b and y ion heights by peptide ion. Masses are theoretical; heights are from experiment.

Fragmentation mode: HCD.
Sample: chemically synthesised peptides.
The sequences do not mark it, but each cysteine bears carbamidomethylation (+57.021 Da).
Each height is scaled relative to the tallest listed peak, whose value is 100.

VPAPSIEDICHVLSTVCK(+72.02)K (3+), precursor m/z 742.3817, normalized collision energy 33
147.113 | 64 y1
197.128 | 100 b2
268.166 | 58 b3
347.229 | 64 y2
365.218 | 9 b4
809.404 | 18 b8
922.488 | 13 b9
979.490 | 13 y16²⁺
1531.761 | 12 y12

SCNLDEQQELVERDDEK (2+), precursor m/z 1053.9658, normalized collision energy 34
147.113 | 11 y1
248.070 | 100 b2
276.155 | 32 y2
362.113 | 55 b3
391.182 | 14 y3
475.197 | 22 b4
506.209 | 7 y4
590.224 | 16 b5
662.310 | 31 y5
694.836 | 2 y11²⁺
719.266 | 11 b6
759.358 | 3 y12²⁺
791.353 | 37 y6
816.871 | 8 y13²⁺
847.325 | 5 b7
873.413 | 11 y14²⁺
890.421 | 33 y7
930.435 | 8 y15²⁺
1003.505 | 34 y8
1010.450 | 10 y16²⁺
1132.548 | 41 y9
1260.607 | 35 y10
1388.665 | 26 y11
1517.708 | 29 y12
1632.735 | 34 y13
1716.749 | 5 b14
1745.819 | 6 y14
1831.776 | 15 b15
1859.862 | 5 y15

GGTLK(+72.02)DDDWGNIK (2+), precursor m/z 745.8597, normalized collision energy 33
115.050 | 1 b2
147.113 | 18 y1
216.098 | 40 b3
260.197 | 13 y2
329.182 | 15 b4
374.240 | 9 y3
431.261 | 32 y4
529.298 | 3 b5
581.772 | 7 y9²⁺
617.341 | 39 y5
638.314 | 5 y10²⁺
732.367 | 17 y6
847.394 | 29 y7
962.421 | 100 y8
1162.537 | 85 y9
1275.622 | 11 y10

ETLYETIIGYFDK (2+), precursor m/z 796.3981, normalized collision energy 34
147.113 | 17 y1
231.098 | 34 b2
262.140 | 31 y2
344.182 | 19 b3
409.208 | 53 y3
507.245 | 10 b4
572.271 | 29 y4
629.293 | 100 y5
737.335 | 2 b6
742.377 | 71 y6
855.461 | 25 y7
956.509 | 60 y8
1085.551 | 53 y9
1248.615 | 45 y10
1361.699 | 12 y11

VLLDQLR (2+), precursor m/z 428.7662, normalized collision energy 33
175.119 | 19 y1
213.160 | 17 b2
266.148 | 1 y4²⁺
288.203 | 4 y2
416.262 | 39 y3
531.289 | 34 y4
644.373 | 100 y5
757.457 | 29 y6